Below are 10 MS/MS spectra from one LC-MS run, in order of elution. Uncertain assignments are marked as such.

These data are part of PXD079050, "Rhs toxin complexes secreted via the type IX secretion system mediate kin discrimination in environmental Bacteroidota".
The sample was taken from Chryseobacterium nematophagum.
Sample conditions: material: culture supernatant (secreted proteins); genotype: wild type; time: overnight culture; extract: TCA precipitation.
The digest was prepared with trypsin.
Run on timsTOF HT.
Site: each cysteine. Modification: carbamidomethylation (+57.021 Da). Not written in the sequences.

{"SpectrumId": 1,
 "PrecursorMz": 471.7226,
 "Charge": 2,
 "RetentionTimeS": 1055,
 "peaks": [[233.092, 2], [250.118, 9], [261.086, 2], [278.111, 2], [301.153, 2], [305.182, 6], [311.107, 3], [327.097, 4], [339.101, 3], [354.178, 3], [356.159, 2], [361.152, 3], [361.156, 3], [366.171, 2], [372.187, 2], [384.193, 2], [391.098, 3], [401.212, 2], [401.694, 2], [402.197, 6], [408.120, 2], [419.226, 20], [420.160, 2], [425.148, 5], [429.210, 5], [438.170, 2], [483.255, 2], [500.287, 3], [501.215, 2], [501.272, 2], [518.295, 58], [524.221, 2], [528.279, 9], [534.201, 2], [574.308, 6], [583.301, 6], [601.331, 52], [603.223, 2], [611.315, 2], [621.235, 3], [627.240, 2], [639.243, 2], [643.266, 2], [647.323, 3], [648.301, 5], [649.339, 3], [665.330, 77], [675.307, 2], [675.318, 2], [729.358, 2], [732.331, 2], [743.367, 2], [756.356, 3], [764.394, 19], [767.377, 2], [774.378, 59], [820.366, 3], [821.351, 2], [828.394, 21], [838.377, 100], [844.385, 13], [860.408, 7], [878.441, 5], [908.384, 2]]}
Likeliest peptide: NYM[Oxidation]VNSAK [0.99]
Bonds covered: 5 of 7
Peaks accounted for:
y3+ 305.18
y4+ 419.23
y5+ 518.30
y6+ 665.33
y7+ 828.39
b2+ 278.11
b3+ 425.15
b4+ 524.22
y4-H2O+ 401.21
y4-NH3+ 402.20
y5-H2O+ 500.29
y5-NH3+ 501.27
y6-CH4SO+ 601.33
y6-H2O+ 647.32
y6-NH3+ 648.30
y7-CH4SO+ 764.39
b2-NH3+ 261.09
b3-CH4SO+ 361.15
b3-NH3+ 408.12
b5-NH3+ 621.24
b7-CH4SO+ 732.33
a2+ 250.12
int(VNS) 301.15
int(M[Oxidation]VN) 361.16
int(VNSA) 372.19

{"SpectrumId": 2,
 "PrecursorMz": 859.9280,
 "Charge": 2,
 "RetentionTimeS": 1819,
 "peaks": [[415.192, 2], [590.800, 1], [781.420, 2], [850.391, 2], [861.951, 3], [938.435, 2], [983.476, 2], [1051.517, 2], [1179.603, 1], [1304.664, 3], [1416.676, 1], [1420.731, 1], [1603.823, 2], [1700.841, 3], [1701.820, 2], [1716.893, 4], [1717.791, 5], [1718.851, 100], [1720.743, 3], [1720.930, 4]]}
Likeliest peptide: DKGNPGVISGFTQDQR [0.90]
Bonds covered: 5 of 15
Peaks accounted for:
y8+ 938.44
y9+ 1051.52
y12+ 1304.66
y15+ 1603.82
b4+ 415.19
b8+ 781.42
b14+ 1416.68
precursor+ 1718.85

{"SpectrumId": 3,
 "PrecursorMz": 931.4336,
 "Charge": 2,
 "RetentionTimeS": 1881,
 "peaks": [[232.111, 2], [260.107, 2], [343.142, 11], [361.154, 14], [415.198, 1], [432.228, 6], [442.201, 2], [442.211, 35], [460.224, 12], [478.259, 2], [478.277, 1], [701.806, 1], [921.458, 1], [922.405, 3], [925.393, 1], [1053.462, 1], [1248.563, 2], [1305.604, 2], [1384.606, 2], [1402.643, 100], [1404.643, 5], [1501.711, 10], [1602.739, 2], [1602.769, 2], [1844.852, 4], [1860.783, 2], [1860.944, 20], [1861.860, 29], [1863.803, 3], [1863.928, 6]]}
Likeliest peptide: CVTVPGPVENNGCPYAK [0.90]
Bonds covered: 6 of 16
Peaks accounted for:
y4+ 478.26
y11+ 1248.56
y12+ 1305.60
y13+ 1402.64
y14+ 1501.71
y15+ 1602.77
b2+ 260.11
b3+ 361.15
b4+ 460.22
b13+ 1384.61
b3-H2O+ 343.14
b4-H2O+ 442.21
b9-H2O+ 921.46
a2+ 232.11
a4+ 432.23
precursor+ 1861.86

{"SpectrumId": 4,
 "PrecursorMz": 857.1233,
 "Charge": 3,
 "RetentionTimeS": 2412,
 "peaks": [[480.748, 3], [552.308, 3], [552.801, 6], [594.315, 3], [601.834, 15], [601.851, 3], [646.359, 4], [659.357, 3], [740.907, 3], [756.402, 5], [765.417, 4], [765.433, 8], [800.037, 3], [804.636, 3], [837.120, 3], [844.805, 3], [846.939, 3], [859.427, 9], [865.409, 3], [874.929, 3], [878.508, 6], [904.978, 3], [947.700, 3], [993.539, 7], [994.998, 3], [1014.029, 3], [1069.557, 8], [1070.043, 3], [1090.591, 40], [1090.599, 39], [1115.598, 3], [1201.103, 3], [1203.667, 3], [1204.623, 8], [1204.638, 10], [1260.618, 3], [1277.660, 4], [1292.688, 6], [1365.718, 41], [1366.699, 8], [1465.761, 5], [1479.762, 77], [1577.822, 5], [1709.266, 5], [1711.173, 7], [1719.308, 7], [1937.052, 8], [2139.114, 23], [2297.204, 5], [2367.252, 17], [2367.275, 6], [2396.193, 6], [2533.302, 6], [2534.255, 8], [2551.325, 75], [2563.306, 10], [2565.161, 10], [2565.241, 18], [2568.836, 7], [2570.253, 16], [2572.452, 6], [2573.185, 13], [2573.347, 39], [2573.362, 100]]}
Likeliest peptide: TTTKPSRTMVVYNPDITNYIVR [0.90]
Bonds covered: 8 of 21
Peaks accounted for:
y6+ 765.43
y7+ 878.51
y8+ 993.54
y9+ 1090.59
y10+ 1204.64
y18++ 1069.56
y20+ 2367.25
b11++ 601.83
b12+ 1365.72
b13+ 1479.76
y10-NH3++ 594.32

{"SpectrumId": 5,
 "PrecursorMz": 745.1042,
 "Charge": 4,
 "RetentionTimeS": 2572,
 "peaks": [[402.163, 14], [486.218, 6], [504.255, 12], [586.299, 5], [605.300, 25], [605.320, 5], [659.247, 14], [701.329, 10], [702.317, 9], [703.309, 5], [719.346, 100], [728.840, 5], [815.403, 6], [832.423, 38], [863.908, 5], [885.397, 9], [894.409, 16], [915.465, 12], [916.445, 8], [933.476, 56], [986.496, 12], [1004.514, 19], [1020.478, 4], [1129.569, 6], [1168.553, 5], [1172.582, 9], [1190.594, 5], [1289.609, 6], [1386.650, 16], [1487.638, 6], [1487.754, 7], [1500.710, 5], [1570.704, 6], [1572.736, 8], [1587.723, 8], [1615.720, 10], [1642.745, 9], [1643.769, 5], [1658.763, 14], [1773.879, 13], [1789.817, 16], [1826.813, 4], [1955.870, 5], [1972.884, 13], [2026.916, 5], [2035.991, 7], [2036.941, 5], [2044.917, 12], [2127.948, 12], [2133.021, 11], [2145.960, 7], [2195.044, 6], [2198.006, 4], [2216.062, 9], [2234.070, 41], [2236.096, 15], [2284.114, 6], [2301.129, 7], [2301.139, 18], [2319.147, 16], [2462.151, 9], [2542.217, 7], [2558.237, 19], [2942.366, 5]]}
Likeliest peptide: TANDPCPSGFRVPTSAEWATLNTNNTR [0.90]
Bonds covered: 12 of 26
Peaks accounted for:
y4+ 504.26
y5+ 605.30
y6+ 719.35
y7+ 832.42
y8+ 933.48
y9+ 1004.51
y10+ 1190.59
y21+ 2319.15
b4+ 402.16
b6+ 659.25
b14+ 1500.71
b15+ 1587.72
b16+ 1658.76
b17++ 894.41
b19+ 2044.92
b20+ 2145.96
y6-H2O+ 701.33
y6-NH3+ 702.32
y7-NH3+ 815.40
y8-H2O+ 915.47
y8-NH3+ 916.45
y9-H2O+ 986.50
y10-H2O+ 1172.58
y21-H2O+ 2301.14
y22-NH3+ 2462.15
y23-H2O+ 2558.24
b15-NH3+ 1570.70
b17-H2O++ 885.40
b18-H2O+ 1955.87
b19-H2O+ 2026.92
b20-H2O+ 2127.95
int(PTSAE) 486.22

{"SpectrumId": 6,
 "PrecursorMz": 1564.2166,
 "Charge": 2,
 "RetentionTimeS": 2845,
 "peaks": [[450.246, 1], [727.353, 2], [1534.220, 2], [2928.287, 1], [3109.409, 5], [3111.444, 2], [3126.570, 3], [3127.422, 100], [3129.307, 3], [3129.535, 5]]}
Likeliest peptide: AEYNTLMNNNSLGQIGSYGSNATNYGFAR [0.60]; or other [0.40]
Peaks accounted for:
y4+ 450.25
y6+ 727.35
precursor+ 3127.42

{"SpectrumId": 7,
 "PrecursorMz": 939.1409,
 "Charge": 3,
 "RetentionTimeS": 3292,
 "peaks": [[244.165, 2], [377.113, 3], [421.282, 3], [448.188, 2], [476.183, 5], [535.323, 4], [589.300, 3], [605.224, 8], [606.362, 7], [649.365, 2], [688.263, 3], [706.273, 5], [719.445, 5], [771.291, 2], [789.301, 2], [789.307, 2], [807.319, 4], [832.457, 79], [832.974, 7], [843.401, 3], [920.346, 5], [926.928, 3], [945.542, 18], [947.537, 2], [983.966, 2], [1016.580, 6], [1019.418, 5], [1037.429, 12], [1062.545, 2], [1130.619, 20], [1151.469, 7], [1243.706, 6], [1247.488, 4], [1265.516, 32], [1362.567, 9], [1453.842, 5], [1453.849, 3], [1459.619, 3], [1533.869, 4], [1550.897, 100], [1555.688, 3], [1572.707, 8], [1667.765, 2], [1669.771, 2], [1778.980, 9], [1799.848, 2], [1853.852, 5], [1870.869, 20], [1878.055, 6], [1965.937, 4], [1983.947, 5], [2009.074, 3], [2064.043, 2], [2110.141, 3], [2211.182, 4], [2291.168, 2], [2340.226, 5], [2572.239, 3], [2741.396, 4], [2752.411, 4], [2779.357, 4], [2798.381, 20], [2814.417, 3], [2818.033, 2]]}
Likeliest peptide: TCDVETTMVNNPPLINALPTYNIPK [0.99]
Bonds covered: 17 of 24
Peaks accounted for:
y2+ 244.17
y7+ 832.46
y8+ 945.54
y9+ 1016.58
y10+ 1130.62
y11+ 1243.71
y13+ 1453.84
y14+ 1550.90
y15++ 832.97
y16+ 1778.98
y17+ 1878.06
y18+ 2009.07
y19+ 2110.14
y20+ 2211.18
y21+ 2340.23
b3+ 377.11
b4+ 476.18
b5+ 605.22
b6+ 706.27
b7+ 807.32
b9+ 1037.43
b10+ 1151.47
b11+ 1265.52
b12+ 1362.57
b13+ 1459.62
b14+ 1572.71
b16+ 1799.85
b17+ 1870.87
b18+ 1983.95
b23+ 2572.24
y14-NH3+ 1533.87
b6-H2O+ 688.26
b7-H2O+ 789.31
b8-H2O+ 920.35
b9-H2O+ 1019.42
b14-NH3+ 1555.69
b15-H2O+ 1667.77
b17-NH3+ 1853.85
b18-H2O+ 1965.94
a4+ 448.19
int(PPLI) 421.28
int(PPLIN) 535.32
int(PTYNI) 589.30
int(PPLINA) 606.36

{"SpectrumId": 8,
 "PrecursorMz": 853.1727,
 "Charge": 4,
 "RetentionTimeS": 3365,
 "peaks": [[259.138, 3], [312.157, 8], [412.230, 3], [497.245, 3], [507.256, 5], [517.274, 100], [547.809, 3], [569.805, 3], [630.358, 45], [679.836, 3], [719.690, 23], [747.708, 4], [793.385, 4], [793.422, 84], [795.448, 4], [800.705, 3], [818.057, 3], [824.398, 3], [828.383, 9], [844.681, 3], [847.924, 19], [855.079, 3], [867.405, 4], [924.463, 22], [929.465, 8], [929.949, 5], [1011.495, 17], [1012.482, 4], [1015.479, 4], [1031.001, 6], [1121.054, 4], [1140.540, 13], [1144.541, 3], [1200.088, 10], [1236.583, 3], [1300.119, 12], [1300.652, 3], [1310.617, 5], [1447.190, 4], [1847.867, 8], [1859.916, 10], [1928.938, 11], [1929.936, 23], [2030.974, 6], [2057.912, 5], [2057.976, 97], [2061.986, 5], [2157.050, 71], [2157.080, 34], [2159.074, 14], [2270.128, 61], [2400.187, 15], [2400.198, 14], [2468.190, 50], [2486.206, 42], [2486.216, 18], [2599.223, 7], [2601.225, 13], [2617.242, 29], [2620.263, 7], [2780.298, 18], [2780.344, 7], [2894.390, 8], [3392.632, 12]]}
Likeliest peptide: VPLHWNTSRYPDVEYAEVLESMYLPASSR [0.90]
Bonds covered: 10 of 28
Peaks accounted for:
y5+ 517.27
y5++ 259.14
y6+ 630.36
y7+ 793.42
y8+ 924.46
y9+ 1011.50
y10+ 1140.54
b14++ 847.92
b16+ 1928.94
b17+ 2057.98
b18+ 2157.05
b18+++ 719.69
b19+ 2270.13
b20++ 1200.09
b21+ 2486.21
b22+ 2617.24
b23+ 2780.30
b24++ 1447.19
y9-H2O++ 497.25
y11-NH3+ 1236.58
b21-H2O+ 2468.19
b22-H2O+ 2599.22
b22-H2O++ 1300.12
int(PDV) 312.16
b16+ isotope 1929.94

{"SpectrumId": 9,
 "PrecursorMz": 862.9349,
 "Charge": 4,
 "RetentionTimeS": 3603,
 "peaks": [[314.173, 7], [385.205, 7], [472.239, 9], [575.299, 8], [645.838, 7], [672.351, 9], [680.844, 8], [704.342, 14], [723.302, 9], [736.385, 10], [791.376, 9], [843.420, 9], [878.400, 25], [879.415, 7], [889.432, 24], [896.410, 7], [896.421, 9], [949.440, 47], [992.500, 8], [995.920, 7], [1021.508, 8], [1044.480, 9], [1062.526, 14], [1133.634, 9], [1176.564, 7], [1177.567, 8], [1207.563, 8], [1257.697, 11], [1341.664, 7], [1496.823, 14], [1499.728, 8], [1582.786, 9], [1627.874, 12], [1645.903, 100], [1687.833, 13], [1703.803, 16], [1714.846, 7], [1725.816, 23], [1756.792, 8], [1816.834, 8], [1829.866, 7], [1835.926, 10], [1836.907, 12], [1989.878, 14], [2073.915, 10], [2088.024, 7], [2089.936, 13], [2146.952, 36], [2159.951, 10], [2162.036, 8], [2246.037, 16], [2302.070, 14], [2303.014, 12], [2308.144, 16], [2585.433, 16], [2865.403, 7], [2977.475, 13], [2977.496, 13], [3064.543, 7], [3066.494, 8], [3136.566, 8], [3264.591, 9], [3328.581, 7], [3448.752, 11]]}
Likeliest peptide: LAEASIEGEKLGDDAITDFLAINLASTDYAGHK [0.90]
Bonds covered: 14 of 32
Peaks accounted for:
y5+ 575.30
y7+ 791.38
y8+ 878.40
y9+ 949.44
y10+ 1062.53
y11+ 1176.56
y13++ 680.84
y17+ 1836.91
y22+ 2308.14
y28+ 2977.48
y29+ 3064.54
y31+ 3264.59
b3+ 314.17
b4+ 385.21
b5+ 472.24
b15+ 1499.73
y11+ isotope 1177.57

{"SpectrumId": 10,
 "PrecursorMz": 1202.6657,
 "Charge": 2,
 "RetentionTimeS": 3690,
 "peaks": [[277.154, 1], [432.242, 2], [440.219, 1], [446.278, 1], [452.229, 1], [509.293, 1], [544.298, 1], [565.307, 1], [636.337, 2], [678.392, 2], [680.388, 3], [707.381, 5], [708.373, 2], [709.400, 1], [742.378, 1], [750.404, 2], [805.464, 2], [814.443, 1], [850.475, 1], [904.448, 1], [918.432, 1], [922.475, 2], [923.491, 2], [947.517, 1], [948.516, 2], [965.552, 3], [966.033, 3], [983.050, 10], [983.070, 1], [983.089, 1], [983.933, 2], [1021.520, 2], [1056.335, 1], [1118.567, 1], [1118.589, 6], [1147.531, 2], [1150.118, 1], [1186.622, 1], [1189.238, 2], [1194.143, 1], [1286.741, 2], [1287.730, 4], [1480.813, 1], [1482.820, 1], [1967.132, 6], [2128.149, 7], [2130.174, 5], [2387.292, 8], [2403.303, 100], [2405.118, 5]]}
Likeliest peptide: YLYPGLTNPVPAGIAAQLINYR [0.90]
Bonds covered: 9 of 21
Peaks accounted for:
y3+ 452.23
y4+ 565.31
y5+ 678.39
y8+ 948.52
y12+ 1286.74
y14+ 1482.82
y19++ 983.05
y20+ 2128.15
b2+ 277.15
b3+ 440.22
b6+ 707.38
b8+ 922.48
b10+ 1118.59
b8-H2O+ 904.45
precursor-NH3++ 1194.14